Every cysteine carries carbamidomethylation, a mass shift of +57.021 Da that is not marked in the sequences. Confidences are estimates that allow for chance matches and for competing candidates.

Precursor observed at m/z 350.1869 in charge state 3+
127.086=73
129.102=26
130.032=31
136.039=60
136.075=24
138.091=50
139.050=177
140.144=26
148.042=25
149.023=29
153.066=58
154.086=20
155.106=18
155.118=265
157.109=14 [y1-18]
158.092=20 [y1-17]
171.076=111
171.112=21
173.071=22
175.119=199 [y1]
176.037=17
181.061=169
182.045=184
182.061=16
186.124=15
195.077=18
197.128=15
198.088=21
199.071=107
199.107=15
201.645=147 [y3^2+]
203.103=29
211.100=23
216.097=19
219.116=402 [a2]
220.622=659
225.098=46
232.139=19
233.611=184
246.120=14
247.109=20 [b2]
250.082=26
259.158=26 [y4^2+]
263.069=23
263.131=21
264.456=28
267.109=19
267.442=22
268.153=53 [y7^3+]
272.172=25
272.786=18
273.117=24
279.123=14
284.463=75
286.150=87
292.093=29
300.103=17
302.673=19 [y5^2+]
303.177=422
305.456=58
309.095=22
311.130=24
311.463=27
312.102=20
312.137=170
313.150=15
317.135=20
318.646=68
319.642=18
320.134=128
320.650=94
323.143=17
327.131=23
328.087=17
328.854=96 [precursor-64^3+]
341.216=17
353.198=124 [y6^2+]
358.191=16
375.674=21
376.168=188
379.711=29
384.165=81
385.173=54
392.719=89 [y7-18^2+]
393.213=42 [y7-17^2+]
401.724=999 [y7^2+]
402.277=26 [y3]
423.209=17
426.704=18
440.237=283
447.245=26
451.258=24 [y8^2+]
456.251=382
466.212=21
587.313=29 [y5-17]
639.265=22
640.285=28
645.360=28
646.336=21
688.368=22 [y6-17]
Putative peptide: M(+15.99)VPTSDVKR
Estimated confidence: 99%
Could also be: n/a
Modified residues: oxidation on M1; Formula: C43H77N13O15S; Theoretical neutral mass: 1047.5383 Da; Bond coverage: 7 of 8; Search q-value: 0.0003; Protein's organism: Bos taurus; Precursor neutral mass: 1047.539 Da; Order not shown by the fragments: V7-K8

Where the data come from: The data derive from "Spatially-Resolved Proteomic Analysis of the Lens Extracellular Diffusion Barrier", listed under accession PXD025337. This one is from Bos taurus. The sample: material: lens cortex (laser capture microdissected). Protein digestion was performed with trypsin. Instrument = Q Exactive Plus; fragmentation = HCD.